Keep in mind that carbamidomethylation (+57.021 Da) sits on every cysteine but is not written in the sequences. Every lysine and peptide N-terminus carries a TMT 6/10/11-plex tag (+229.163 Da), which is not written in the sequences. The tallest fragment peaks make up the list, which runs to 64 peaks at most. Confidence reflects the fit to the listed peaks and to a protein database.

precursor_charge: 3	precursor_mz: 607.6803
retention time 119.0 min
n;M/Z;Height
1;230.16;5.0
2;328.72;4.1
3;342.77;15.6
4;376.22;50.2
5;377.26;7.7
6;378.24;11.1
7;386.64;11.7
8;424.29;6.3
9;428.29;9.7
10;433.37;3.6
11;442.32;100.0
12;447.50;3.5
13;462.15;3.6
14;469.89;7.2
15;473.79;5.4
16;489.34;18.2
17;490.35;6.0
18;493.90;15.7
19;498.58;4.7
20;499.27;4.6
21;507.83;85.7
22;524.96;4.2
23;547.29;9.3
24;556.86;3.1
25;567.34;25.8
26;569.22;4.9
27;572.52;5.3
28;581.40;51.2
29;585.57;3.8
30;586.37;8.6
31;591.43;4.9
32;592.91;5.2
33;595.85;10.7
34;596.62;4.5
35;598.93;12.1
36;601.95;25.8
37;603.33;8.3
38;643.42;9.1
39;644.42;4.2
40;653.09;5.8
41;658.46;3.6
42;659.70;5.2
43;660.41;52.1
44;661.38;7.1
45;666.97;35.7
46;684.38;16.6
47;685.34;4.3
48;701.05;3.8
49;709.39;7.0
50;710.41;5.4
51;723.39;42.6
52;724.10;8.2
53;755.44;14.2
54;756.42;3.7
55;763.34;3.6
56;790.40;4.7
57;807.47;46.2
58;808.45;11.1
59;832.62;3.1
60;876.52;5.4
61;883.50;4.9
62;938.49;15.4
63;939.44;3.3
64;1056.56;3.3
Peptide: FLGHAQMFGNIK
Reliability: 99%
Share of listed intensity explained: 75%
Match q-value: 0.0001
Protein's organism: Homo sapiens
Observed mass: 1820.019 Da
Fragment assignments:
b4++: 342.77
y1: 376.22
b5++: 378.24
b6++: 442.32
y6++: 469.89
y2: 489.34
b7++: 507.83
b3: 547.29
y8++: 569.22
b8++: 581.40
y3-NH3: 586.37
parent-H2O+++: 601.95
y3: 603.33
y4-NH3: 643.42
y4-NH3 isotope: 644.42
y4: 660.41
y4 isotope: 661.38
b10++: 666.97
b4: 684.38
b4 isotope: 685.34
b11++ or y11++: 723.39
b5: 755.44
b5 isotope: 756.42
y5-NH3: 790.40
y5: 807.47
y5 isotope: 808.45
b6: 883.50
y6: 938.49
y6 isotope: 939.44

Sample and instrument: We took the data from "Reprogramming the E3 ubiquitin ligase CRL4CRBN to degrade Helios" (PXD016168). Sample from Homo sapiens. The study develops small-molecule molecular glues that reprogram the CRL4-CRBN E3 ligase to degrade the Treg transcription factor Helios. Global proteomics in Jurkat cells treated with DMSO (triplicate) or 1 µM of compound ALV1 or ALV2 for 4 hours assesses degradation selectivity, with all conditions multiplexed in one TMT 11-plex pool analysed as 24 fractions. The sample: run type: fraction series; strain: Jurkat; material: cells; health: T-cell acute lymphoblastic leukemia cell line; time: 4 hours; tmt channels: vehicle (DMSO) x3, ALV1 1 µM, ALV2 1 µM; fraction: 6. The proteins had been digested by trypsin. Data were collected with CID fragmentation on Orbitrap Fusion Lumos. Fragment masses are of low resolution, good to about 0.5 m/z.